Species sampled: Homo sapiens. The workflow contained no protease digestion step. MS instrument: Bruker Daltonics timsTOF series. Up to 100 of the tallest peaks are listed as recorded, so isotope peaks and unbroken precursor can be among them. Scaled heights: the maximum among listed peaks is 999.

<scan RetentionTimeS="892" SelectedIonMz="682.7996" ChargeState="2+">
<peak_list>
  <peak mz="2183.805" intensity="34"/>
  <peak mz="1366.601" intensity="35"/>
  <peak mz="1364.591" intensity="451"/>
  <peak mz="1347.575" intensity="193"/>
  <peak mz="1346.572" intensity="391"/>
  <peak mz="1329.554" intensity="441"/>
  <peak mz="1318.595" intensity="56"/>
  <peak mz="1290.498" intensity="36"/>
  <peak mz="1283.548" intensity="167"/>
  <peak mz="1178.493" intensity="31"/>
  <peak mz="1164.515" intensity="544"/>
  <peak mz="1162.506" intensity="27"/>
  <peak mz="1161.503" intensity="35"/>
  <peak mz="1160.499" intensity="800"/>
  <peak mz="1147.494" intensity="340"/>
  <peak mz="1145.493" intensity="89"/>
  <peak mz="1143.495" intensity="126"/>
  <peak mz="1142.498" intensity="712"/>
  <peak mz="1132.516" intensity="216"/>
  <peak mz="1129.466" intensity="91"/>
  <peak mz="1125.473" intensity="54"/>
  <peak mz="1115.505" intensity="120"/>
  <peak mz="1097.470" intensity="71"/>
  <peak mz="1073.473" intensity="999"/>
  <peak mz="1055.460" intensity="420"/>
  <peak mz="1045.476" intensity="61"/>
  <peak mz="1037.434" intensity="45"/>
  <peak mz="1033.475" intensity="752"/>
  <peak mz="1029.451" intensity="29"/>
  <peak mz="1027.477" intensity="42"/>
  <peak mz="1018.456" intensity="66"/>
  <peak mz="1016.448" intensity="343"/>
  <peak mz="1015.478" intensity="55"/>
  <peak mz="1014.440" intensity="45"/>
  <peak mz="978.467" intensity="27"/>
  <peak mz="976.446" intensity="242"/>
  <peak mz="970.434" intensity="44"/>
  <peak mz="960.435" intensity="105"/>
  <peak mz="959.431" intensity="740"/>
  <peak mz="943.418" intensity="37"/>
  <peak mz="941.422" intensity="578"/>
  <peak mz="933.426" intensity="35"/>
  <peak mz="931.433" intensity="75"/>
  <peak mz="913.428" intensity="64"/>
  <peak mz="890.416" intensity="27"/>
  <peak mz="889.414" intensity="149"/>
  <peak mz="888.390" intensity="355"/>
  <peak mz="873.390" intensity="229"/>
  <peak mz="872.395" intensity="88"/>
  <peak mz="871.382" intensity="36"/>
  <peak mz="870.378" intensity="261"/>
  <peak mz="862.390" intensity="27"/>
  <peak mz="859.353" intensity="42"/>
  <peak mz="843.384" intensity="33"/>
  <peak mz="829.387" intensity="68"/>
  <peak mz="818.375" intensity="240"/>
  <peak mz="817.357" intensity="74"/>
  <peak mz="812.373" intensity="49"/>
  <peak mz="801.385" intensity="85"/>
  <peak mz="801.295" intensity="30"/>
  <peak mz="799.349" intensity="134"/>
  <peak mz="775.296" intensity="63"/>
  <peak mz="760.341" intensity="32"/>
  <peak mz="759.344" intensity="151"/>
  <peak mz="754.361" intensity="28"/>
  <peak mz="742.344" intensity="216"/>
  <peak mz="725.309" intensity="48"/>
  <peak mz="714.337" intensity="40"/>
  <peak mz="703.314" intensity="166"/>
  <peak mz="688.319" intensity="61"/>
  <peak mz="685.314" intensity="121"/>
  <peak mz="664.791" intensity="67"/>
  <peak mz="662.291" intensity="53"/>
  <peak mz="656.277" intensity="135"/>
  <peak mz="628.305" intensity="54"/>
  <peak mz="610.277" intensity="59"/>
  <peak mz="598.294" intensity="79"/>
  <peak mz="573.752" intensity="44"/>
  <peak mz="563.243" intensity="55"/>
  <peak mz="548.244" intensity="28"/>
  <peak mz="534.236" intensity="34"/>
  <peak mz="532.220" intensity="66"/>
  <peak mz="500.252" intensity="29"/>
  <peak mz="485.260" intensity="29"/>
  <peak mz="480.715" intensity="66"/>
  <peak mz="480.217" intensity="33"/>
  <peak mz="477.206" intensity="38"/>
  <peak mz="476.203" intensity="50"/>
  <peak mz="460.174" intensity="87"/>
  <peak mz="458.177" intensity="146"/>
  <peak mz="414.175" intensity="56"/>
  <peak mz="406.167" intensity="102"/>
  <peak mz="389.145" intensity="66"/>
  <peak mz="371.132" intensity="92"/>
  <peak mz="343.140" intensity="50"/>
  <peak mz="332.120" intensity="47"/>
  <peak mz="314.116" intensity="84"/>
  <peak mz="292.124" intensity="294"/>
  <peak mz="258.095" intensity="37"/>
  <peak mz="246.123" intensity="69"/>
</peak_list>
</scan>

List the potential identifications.
EAMGSARGGAANSW
Estimated confidence: almost certain

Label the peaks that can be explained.
292.124 y2
314.116 b3-H2O
332.120 b3
371.132 b4-H2O
389.145 b4
406.167 y3
458.177 b5-H2O
460.174 y4-NH3
480.217 b11(2+)
548.244 y5
573.752 y12-H2O(2+)
662.291 y7
685.314 b7-H2O
703.314 b7
799.349 b9-H2O
817.357 b9
818.375 y8
870.378 b10-H2O
871.382 b10-H2O+i
872.395 y9-NH3
888.390 b10
889.414 y9
890.416 y9+i
931.433 a11
941.422 b11-H2O
959.431 b11
960.435 b11+i
976.446 y10
1015.478 y11-H2O
1016.448 y11-NH3
1033.475 y11
1045.476 a12
1055.460 b12-H2O
1073.473 b12
1132.516 a13
1142.498 b13-H2O
1143.495 b13-H2O+i
1147.494 y12-NH3
1160.499 b13
1161.503 b13+i
1162.506 b13+2i
1164.515 y12
1364.591 precursor